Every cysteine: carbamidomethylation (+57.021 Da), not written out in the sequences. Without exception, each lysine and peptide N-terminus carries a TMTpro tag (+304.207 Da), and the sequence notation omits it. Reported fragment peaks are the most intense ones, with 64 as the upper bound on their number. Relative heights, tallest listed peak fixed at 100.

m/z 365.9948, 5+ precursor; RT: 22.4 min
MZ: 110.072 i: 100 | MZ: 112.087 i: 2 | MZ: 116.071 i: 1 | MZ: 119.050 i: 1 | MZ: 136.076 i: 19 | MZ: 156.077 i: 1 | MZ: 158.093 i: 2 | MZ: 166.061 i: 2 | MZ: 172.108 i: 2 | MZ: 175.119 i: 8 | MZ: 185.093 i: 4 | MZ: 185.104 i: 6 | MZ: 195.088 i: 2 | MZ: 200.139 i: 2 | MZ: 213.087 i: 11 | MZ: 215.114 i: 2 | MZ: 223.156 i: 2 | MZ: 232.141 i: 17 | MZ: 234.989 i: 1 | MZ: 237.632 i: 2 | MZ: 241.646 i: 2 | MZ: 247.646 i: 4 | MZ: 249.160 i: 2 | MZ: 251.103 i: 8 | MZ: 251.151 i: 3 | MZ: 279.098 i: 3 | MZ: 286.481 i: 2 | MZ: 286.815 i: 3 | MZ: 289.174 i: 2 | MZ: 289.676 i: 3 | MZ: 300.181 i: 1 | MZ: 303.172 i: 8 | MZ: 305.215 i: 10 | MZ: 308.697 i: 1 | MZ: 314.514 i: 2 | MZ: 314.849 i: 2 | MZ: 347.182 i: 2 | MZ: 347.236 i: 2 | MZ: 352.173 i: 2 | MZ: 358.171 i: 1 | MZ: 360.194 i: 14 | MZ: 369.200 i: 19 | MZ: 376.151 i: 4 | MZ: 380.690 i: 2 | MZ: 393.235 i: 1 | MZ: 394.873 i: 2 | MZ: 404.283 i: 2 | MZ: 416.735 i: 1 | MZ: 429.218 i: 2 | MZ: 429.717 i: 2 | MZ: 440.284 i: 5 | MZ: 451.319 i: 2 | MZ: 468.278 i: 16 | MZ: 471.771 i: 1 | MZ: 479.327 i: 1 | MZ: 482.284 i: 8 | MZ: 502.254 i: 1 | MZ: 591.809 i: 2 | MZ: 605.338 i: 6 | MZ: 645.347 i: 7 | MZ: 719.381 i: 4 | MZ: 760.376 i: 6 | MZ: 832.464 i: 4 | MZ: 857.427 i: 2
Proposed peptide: YHNLHPDYIHGR (almost certain)
PTMs: only the fixed ones
Molecular formula: C77[13C]7H121N23[15N]2O21
Calculated mass: 1824.9344 Da
Mass error: +1.7 ppm
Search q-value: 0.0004
From protein: DNA excision repair protein ERCC-1 (ERCC1, P07992)
Position in protein: 145-156
Neutral mass: 1824.938 Da
Assignments:
MZ: 110.072 i: 100 id: Imm-H | MZ: 112.087 i: 2 id: Imm-R-NH3 | MZ: 116.071 i: 1 id: unknown | MZ: 119.050 i: 1 id: unknown | MZ: 136.076 i: 19 id: Imm-Y | MZ: 156.077 i: 1 id: unknown | MZ: 158.093 i: 2 id: y1-NH3 | MZ: 166.061 i: 2 id: unknown | MZ: 172.108 i: 2 id: unknown | MZ: 175.119 i: 8 id: y1 | MZ: 185.093 i: 4 id: internal PD-CO | MZ: 185.104 i: 6 id: y3++ | MZ: 195.088 i: 2 id: internal HG | MZ: 200.139 i: 2 id: unknown | MZ: 213.087 i: 11 id: internal PD | MZ: 215.114 i: 2 id: y2-NH3 | MZ: 223.156 i: 2 id: internal LH-CO | MZ: 232.141 i: 17 id: y2 | MZ: 234.989 i: 1 id: unknown | MZ: 237.632 i: 2 id: unknown | MZ: 241.646 i: 2 id: y4++ | MZ: 247.646 i: 4 id: unknown | MZ: 249.160 i: 2 id: unknown | MZ: 251.103 i: 8 id: internal DY-CO | MZ: 251.151 i: 3 id: internal LH | MZ: 279.098 i: 3 id: internal DY | MZ: 286.481 i: 2 id: y7+++ | MZ: 286.815 i: 3 id: unknown | MZ: 289.174 i: 2 id: unknown | MZ: 289.676 i: 3 id: unknown | MZ: 300.181 i: 1 id: unknown | MZ: 303.172 i: 8 id: b2++ | MZ: 305.215 i: 10 id: intact tag | MZ: 308.697 i: 1 id: unknown | MZ: 314.514 i: 2 id: unknown | MZ: 314.849 i: 2 id: unknown | MZ: 347.182 i: 2 id: unknown | MZ: 347.236 i: 2 id: unknown | MZ: 352.173 i: 2 id: y3-NH3 | MZ: 358.171 i: 1 id: unknown | MZ: 360.194 i: 14 id: b3++ | MZ: 369.200 i: 19 id: y3 | MZ: 376.151 i: 4 id: internal PDY | MZ: 380.690 i: 2 id: y6++ | MZ: 393.235 i: 1 id: unknown | MZ: 394.873 i: 2 id: unknown | MZ: 404.283 i: 2 id: unknown | MZ: 416.735 i: 1 id: b4++ | MZ: 429.218 i: 2 id: y7++ | MZ: 429.717 i: 2 id: unknown | MZ: 440.284 i: 5 id: a1 | MZ: 451.319 i: 2 id: unknown | MZ: 468.278 i: 16 id: b1 | MZ: 471.771 i: 1 id: unknown | MZ: 479.327 i: 1 id: unknown | MZ: 482.284 i: 8 id: y4 | MZ: 502.254 i: 1 id: internal HNLH | MZ: 591.809 i: 2 id: unknown | MZ: 605.338 i: 6 id: b2 | MZ: 645.347 i: 7 id: y5 | MZ: 719.381 i: 4 id: b3 | MZ: 760.376 i: 6 id: y6 | MZ: 832.464 i: 4 id: b4 | MZ: 857.427 i: 2 id: y7

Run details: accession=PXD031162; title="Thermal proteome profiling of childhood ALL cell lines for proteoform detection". Source organism: Homo sapiens. Experimental condition: material: cells; health: childhood B cell precursor acute lymphoblastic leukemia; extract: soluble protein after heat treatment; fraction: 55. The enzyme used for digestion was trypsin. MS/MS on Q Exactive HF, fragmentation by HCD.